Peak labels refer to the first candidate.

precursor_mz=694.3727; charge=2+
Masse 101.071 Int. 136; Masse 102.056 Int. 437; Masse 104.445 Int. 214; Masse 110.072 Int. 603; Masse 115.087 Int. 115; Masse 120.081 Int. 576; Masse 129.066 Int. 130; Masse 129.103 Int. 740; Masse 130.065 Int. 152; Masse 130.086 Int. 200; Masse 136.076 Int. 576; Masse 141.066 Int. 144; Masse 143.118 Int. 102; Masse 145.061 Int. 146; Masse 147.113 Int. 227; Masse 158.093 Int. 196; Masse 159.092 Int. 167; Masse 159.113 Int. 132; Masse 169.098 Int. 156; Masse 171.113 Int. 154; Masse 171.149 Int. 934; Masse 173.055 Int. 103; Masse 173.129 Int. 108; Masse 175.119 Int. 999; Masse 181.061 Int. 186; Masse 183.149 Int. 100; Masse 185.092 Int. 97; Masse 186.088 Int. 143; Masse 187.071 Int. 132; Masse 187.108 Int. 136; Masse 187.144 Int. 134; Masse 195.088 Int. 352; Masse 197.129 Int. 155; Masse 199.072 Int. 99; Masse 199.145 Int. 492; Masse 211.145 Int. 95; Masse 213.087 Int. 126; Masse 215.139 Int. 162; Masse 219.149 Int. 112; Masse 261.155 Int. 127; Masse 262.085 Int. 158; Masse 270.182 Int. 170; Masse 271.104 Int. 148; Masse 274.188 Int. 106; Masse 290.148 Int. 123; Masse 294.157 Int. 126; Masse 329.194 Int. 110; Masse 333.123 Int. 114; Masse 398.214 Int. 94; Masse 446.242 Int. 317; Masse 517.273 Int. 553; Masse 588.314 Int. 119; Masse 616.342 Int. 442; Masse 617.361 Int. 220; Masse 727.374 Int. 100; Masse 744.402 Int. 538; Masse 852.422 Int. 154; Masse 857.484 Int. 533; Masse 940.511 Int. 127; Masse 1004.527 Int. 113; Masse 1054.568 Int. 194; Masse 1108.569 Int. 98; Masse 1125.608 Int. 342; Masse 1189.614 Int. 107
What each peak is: 175.119 y1, 290.148 y2, 446.242 y4, 517.273 y5, 616.342 y6, 744.402 y7, 857.484 y8, 1004.527 y9, 1189.614 y11, 199.145 b2, 270.182 b3, 158.093 y1-NH3, 727.374 y7-NH3, 1054.568 y10-CH4SO, 1125.608 y11-CH4SO, 171.149 a2, 333.123 int. ANM[Oxidation], 101.071 imm(Q)
Leading candidate: VVANM[Oxidation]LQVAGVDR
Posterior probability: 0.99
Modified residues: oxidation on M5
Error: +1.4 ppm
Matched intensity: 42%
Backbone bonds with an ion: 10 of 12
Taxon: Bordetella bronchiseptica
Neutral mass: 1386.731 Da
Order not fixed by the main ion series: G10-V11

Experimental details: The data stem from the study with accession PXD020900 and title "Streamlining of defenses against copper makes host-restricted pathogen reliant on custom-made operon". Sample organism: Bordetella bronchiseptica. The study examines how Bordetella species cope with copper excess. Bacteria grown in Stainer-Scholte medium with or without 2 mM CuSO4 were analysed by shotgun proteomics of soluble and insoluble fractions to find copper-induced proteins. Sample details: material: cells; medium: Stainer-Scholte medium. The peptides come from proteins digested with trypsin. The instrument used was Q Exactive.